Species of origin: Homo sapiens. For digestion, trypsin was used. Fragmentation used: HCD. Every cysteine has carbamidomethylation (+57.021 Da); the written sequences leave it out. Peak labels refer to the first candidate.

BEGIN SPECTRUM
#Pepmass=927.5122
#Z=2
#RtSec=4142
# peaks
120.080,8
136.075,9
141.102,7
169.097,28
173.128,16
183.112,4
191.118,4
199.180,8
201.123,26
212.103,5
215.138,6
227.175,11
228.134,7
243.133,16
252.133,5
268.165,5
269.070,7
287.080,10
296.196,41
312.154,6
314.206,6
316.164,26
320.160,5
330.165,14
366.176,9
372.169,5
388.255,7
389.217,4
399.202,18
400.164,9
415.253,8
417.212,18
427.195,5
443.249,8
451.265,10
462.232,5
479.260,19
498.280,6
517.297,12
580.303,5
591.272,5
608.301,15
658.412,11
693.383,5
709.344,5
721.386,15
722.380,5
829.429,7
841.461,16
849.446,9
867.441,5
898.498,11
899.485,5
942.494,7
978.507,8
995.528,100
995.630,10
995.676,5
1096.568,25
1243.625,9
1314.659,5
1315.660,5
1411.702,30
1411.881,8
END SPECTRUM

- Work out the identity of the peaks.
  388.26: y3; 517.30: y4; 898.50: y8; 498.28: y9^2; 201.12: b2; 314.21: b3; 443.25: b4; 183.11: b2-H2O; 296.20: b3-H2O; 173.13: a2; 415.25: a4; 252.13: internal PGP; 312.15: internal SIE-H2O; 316.16: internal PAF; 320.16: internal AFT; 330.17: internal SIE; 366.18: internal PGPN; 417.21: internal PAFT; 479.26: internal PGPNI; 608.30: internal PGPNIE; 120.08: immonium F

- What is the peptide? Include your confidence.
  LSIEPAFTPGPNIELQK
Certainty: fairly high